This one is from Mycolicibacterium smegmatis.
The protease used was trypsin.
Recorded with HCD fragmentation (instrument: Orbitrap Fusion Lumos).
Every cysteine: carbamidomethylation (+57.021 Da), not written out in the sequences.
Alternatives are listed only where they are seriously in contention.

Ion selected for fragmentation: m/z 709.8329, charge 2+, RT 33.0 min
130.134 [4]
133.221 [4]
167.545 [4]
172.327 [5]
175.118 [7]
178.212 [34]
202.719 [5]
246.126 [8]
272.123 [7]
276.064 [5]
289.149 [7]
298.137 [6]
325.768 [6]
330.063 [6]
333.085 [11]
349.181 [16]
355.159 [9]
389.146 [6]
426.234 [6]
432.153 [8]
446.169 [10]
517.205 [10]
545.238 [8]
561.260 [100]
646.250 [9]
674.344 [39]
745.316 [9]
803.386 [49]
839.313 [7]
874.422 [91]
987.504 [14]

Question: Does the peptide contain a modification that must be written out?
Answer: No, nothing to report.

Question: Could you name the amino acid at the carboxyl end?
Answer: Arginine (R).

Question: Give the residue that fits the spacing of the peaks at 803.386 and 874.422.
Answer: The gap is 71.036, which matches alanine (A), residue mass 71.037.

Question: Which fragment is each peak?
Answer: [(175.118, "y1 +R"), (349.181, "y3 +SS"), (561.260, "y5 +PD"), (674.344, "y6 +I"), (803.386, "y7 +E"), (874.422, "y8 +A"), (987.504, "y9 +L"), (272.123, "b3 +VGD"), (432.153, "b4 +C"), (545.238, "b5 +L"), (745.316, "b7 +AE"), (276.064, "int DC"), (333.085, "int GDC"), (389.146, "int DCL"), (446.169, "int GDCL")]

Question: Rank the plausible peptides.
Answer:
* VGDCLAEIPDSSR 0.99

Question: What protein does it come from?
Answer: Septum formation-related domain-containing protein (MSMEG_0823, A0QQN9), residues 80 to 92.

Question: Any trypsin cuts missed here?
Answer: None.